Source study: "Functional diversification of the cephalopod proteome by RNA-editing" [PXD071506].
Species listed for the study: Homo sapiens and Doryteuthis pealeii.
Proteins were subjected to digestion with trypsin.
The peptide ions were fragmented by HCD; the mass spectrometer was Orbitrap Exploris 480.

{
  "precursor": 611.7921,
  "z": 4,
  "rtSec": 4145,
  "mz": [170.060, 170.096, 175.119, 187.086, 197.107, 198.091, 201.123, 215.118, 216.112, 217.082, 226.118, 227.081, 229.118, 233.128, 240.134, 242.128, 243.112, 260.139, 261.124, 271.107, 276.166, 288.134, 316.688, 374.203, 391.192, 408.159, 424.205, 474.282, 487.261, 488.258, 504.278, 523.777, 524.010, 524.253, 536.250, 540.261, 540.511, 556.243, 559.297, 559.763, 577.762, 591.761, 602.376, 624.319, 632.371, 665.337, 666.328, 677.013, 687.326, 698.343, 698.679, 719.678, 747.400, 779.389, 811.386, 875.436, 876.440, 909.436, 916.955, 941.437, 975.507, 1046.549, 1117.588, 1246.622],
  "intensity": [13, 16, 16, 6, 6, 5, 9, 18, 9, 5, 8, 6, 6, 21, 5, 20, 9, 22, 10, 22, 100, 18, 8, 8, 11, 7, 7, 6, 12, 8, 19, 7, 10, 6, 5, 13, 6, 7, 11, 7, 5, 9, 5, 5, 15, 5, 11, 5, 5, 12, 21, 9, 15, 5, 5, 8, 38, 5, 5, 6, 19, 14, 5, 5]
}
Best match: WTPYM[+15.9949]KDIM[+15.9949]EAAVEDKLDTR
Match probability: 99%
Calculated monoisotopic mass: 2443.1399 Da
Precursor error: -0.3 ppm
Backbone bonds with an ion: 15 of 19
From protein: Sec1-like protein (O62547)
Location: 480-499
Matched peaks:
y_2 276.17
y_7 876.44
a_2 260.14
int. PY-CO 233.13
y_8 975.51
y_4 504.28
b_2 288.13
y_1 175.12
y_6 747.40
y_5 632.37
y_9 1046.55
y_3 391.19
y_10²⁺ 559.30
int. PY 261.12
y_18³⁺ 719.68
int. DI-CO 201.12
y_8²⁺ 488.26
y_5²⁺ 316.69
y_6²⁺ 374.20
y_15²⁺ 875.44
int. PYM[+15.9949] 408.16
y_9²⁺ 523.78
int. DI 229.12
y_14-CH4SO²⁺ 779.39
y_10 1117.59
y_14²⁺ 811.39
y_17³⁺ 687.33
int. DT 217.08
y_11 1246.62
int. PYM[+15.9949]K 536.25